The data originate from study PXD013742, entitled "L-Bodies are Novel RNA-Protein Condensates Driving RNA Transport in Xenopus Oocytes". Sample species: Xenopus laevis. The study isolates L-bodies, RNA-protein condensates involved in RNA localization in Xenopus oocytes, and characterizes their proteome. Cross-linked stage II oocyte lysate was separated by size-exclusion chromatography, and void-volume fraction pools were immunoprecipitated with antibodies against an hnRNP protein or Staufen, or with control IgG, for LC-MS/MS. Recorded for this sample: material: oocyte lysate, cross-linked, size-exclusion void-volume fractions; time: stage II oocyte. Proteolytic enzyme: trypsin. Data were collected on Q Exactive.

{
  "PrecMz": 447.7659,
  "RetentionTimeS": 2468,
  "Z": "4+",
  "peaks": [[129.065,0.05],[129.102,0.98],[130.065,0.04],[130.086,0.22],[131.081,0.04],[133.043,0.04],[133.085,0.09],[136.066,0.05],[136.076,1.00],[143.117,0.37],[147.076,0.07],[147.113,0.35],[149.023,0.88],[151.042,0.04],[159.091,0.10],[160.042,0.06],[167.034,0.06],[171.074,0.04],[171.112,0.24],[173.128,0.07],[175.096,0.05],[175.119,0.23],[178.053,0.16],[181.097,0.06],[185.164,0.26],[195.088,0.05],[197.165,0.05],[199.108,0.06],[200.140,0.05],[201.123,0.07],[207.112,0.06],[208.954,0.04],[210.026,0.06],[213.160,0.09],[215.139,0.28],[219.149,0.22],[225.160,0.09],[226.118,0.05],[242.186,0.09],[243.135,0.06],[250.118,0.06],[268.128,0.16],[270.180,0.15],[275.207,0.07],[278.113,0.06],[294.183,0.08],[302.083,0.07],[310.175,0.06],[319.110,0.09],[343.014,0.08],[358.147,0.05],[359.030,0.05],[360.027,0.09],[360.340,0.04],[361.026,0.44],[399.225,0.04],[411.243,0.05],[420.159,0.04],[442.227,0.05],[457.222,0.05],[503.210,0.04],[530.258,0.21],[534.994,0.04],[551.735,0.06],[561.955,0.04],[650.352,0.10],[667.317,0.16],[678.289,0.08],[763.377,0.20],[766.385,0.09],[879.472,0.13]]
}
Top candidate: LKPTSLGIVLVHGYYK - probable, 90%
Modifications: none
Intensity explained: 38%
Cleavages seen: 7 of 15
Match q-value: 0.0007
Measured neutral mass: 1787.034 Da
Peak assignments: y1 = 147.113; y2 = 310.175; y4 = 530.258; y5 = 667.317; y6 = 766.385; y7 = 879.472; b2 = 242.186; y1-18 = 129.102; y1-17 = 130.086; y2-17^2 = 147.076; b2-17 = 225.160; int GIV = 270.180; int HGY = 358.147; int PTSL = 399.225; Imm-Y = 136.076